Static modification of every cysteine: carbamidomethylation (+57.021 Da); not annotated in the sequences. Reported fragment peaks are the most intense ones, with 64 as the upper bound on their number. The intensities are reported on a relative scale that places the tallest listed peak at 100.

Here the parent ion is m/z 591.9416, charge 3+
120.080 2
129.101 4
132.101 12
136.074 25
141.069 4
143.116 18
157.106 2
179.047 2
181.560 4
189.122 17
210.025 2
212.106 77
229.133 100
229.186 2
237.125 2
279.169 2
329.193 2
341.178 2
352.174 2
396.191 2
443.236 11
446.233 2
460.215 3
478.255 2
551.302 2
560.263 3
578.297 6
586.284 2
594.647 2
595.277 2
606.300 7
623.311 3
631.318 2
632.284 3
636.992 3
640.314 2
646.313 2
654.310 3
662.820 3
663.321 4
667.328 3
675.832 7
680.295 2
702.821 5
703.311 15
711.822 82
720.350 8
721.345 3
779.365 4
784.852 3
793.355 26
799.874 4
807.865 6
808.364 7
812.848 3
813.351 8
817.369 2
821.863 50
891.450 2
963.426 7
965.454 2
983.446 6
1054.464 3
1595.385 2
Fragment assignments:
711.82,b13++
821.86,b15++
793.36,b14++
136.07,imm(Y)
189.12,y2
703.31,b6-NH3
132.10,y1
443.24,b4
813.35,b15-NH3++
720.35,b6
606.30,b5
963.43,b9
983.45,y9
702.82,b13-H2O++
812.85,b15-H2O++
1054.46,y10
784.85,b14-NH3++
560.26,b10++
654.31,b12++
460.22,int(DRST)
396.19,b7++
595.28,b11-NH3++
329.19,b3
Likeliest peptide: RATNYNAGDRSTDYGI
P(correct): 99%
Mods: none
Calculated monoisotopic mass: 1772.8078 Da
Error: -2.7 ppm
Cleavages seen: 11 of 15
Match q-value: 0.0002
Protein's organism: Homo sapiens
Neutral mass: 1772.803 Da

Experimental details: This one is from Homo sapiens. Sample details: material: tear fluid; extract: endogenous peptides (10 kDa filtrate). No protease was used to prepare these peptides. Peptides were fragmented with HCD and the spectra were recorded on Orbitrap Eclipse.